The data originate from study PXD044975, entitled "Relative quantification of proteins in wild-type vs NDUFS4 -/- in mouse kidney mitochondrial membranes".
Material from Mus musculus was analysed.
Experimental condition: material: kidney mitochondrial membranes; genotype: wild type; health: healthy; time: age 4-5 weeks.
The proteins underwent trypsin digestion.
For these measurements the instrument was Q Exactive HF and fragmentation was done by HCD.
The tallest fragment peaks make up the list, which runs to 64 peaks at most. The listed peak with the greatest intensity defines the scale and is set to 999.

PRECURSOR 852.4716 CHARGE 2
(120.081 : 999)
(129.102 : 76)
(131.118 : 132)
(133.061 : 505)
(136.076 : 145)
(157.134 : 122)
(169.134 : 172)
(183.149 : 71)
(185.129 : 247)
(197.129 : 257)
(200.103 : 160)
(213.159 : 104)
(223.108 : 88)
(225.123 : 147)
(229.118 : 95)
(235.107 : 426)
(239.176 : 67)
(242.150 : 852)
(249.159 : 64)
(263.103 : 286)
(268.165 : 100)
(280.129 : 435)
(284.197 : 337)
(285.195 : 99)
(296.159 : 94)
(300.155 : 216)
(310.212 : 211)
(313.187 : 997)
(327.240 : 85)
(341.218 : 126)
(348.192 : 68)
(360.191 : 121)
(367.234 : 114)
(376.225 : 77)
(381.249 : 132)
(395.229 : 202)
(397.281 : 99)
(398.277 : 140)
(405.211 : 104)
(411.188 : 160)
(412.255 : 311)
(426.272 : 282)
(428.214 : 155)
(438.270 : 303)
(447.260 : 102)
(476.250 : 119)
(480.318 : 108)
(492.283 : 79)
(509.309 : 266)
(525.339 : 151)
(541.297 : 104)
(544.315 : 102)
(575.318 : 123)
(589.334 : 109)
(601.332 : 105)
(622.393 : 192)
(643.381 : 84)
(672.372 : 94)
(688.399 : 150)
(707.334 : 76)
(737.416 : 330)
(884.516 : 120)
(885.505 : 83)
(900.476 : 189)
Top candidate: LQALVYPVLQALDFN (prob. 99%)
Formula: C81H126N18O22
Precursor error: -0.4 ppm
Intensity explained: 71%
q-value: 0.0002
Source protein: Neutral cholesterol ester hydrolase 1 (Nceh1, Q8BLF1)
Precursor neutral mass: 1702.929 Da
Fragment ions: 133.061 (y1); 280.129 (y2); 707.334 (y6); 242.150 (b2); 313.187 (b3); 426.272 (b4); 525.339 (b5); 688.399 (b6); 884.516 (b8); 263.103 (y2-NH3); 225.123 (b2-NH3); 296.159 (b3-NH3); 285.195 (a3); 398.277 (a4); 157.134 (internal AL-CO); 169.134 (internal PV-CO); 185.129 (internal AL); 197.129 (internal PV); 200.103 (internal QA); 213.159 (internal LV); 229.118 (internal LD); 284.197 (internal ALV); 300.155 (internal ALD); 310.212 (internal PVL); 341.218 (internal VLQ); 360.191 (internal VYP); 376.225 (internal LVY); 412.255 (internal QALV); 428.214 (internal QALD); 438.270 (internal PVLQ); 447.260 (internal ALVY); 509.309 (internal PVLQA); 622.393 (internal PVLQAL); 120.081 (imm F); 136.076 (imm Y)